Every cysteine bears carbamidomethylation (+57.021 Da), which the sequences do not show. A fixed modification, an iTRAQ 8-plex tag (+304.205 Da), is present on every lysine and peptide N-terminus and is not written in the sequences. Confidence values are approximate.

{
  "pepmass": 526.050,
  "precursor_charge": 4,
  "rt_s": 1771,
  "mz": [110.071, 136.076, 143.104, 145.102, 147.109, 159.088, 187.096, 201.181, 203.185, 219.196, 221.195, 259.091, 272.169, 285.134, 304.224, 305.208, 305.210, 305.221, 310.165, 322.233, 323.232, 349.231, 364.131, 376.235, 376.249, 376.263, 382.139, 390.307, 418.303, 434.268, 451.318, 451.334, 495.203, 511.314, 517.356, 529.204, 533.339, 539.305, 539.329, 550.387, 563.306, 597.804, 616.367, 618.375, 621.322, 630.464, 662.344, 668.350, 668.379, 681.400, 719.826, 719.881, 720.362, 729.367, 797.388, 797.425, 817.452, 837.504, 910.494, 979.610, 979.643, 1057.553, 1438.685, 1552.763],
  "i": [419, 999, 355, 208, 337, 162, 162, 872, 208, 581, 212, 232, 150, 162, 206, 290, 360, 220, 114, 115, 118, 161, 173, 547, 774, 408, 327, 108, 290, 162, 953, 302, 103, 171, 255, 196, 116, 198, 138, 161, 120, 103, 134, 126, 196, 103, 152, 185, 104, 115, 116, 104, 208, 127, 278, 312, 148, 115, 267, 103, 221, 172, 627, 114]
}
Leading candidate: AYEEIFHEDLVK (0.90)
PTMs: only the fixed ones
Formula: C83[13C]14H149N21[15N]2O28
Calculated monoisotopic mass: 2100.1353 Da
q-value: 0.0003
Observed mass: 2100.171 Da
Order taken from the database: E8-D9
Peak identities:
mz,ion
110.071,immonium H
136.076,immonium Y
305.210,cleaved tag
376.249,b1
451.318,y1
511.314,a2
529.204,internal-FHED
539.305,b2
550.387,y2
597.804,b7^2
668.350,b3
797.388,b4
910.494,b5
1057.553,b6
1438.685,b9

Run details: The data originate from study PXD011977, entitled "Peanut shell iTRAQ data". The analysed material came from Arachis hypogaea. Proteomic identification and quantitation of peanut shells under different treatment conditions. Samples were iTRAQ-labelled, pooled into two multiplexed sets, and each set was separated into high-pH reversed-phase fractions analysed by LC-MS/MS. Recorded for this sample: run type: fraction series; material: shell; extract: high-pH reversed-phase peptide fraction; itraq channels: mixed treatment conditions. Enzyme used for proteolysis: trypsin. MS instrument: TripleTOF 5600.